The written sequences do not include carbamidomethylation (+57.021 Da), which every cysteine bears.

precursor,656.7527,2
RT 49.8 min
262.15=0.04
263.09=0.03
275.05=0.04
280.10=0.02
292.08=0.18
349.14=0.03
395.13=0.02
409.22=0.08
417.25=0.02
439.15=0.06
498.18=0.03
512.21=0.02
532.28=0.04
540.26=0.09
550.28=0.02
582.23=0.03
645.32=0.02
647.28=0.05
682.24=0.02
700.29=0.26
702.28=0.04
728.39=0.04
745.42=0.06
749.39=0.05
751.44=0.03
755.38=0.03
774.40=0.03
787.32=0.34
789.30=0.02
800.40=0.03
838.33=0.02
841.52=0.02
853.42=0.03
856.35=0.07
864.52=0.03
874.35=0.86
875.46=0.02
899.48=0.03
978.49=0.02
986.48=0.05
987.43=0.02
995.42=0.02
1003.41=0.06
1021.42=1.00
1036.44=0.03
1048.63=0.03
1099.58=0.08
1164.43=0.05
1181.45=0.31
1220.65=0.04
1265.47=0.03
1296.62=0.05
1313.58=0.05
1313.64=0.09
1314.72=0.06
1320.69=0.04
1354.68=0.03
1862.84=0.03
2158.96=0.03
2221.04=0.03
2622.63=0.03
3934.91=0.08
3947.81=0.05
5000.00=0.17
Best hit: MCFSSCMFSR (99%)
Precursor error: +3.0 ppm
Backbone bonds with an ion: 8 of 9
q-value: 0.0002
Fragment assignments: y2 at 262.15, b2 at 292.08, y3 at 409.22, b3 at 439.15, y4 at 540.26, y9-H2O^2 at 582.23, y5 at 700.29, y6 at 787.32, y7-H2O at 856.35, y7 at 874.35, y8-H2O at 1003.41, y8 at 1021.42, y9-NH3 at 1164.43, y9 at 1181.45

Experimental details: Sampled organism(s): Adineta vaga. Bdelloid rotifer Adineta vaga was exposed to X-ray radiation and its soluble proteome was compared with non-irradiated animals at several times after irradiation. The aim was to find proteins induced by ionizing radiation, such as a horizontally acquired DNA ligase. Conditions of this sample: material: whole animal soluble protein extract. Protease for the digest: trypsin. Recorded on timsTOF Pro.